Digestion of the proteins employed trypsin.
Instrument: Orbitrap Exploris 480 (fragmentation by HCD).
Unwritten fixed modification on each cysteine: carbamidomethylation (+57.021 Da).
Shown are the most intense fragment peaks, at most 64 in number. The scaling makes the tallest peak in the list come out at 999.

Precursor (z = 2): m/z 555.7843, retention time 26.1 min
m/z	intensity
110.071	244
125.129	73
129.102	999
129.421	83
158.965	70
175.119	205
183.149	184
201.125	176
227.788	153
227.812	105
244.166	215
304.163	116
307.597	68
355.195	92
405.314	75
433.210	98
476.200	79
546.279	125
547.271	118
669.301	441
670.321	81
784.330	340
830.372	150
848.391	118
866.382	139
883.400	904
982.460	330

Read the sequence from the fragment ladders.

The precursor ion at m/z 555.7843 carries charge 2+, so its neutral mass is 1109.554 Da.

For the y series, read from the C-terminus and start from water plus a proton (19.018):
y1 175.119: +156.101 = R
y2 304.163: +129.044 = E
y? 669.301: +365.138 = an unresolved gap
y? 784.330: +115.029 = D
y? 883.400: +99.070 = V
y? 982.460: +99.060 = V
From the last y ion to the whole peptide (MH+): 128.10 = K

What the steps support is KVVD(365.138 Da)ER; they leave the rest open.

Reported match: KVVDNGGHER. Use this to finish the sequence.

- NGGH: calculated 365.145, observed 365.138
Peptide mass: 1109.558 Da (calculated).

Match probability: 99%
What each peak is: [(175.119, "y1"), (304.163, "y2"), (669.301, "y6"), (784.330, "y7"), (883.400, "y8"), (982.460, "y9"), (866.382, "y8-17"), (547.271, "prec-17(2+)"), (110.071, "imm H")]